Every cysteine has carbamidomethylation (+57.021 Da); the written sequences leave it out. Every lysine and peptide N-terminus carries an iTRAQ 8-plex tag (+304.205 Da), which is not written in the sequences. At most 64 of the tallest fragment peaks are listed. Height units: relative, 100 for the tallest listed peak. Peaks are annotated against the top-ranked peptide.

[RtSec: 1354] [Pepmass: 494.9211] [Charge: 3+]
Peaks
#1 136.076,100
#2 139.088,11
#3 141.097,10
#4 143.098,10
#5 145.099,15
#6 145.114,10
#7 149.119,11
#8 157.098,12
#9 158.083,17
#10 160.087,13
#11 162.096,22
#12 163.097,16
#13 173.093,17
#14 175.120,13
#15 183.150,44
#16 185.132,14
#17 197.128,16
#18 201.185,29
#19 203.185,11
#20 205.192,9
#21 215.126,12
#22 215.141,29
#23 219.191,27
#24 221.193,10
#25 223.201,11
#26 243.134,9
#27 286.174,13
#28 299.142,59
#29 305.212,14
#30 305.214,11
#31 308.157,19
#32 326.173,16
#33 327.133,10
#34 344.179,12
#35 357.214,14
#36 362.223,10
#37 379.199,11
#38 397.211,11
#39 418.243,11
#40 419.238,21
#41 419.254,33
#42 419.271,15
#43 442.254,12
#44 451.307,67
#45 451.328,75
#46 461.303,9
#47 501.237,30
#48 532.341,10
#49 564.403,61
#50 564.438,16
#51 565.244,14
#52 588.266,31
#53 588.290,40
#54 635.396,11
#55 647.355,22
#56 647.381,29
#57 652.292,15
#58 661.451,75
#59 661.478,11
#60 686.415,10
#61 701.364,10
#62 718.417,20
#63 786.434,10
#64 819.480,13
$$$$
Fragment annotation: 419.25 = b1, 647.36 = b3, 718.42 = b4, 565.24 = y5, 175.12 = y1, 305.21 = tag ion, 701.36 = b4-NH3, 532.34 = b2
Top candidate: NIDALSGM(+15.99)EGR
Confidence: probable, 90%
Next best: none
Chemical formula: C53[13C]7H103N18[15N]O22S; Monoisotopic mass: 1481.7451 Da; Mass error: -2.4 ppm; Explained intensity: 10%; Cleavages seen: 6 of 10; Order not fixed by the main ion series: L5-S6, G7-G10

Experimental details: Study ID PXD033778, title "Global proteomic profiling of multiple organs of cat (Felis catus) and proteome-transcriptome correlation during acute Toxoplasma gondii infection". Species of origin: Felis catus. Recorded for this sample: time: 7 days post-infection. The digest was prepared with trypsin. The instrument used was TripleTOF 5600.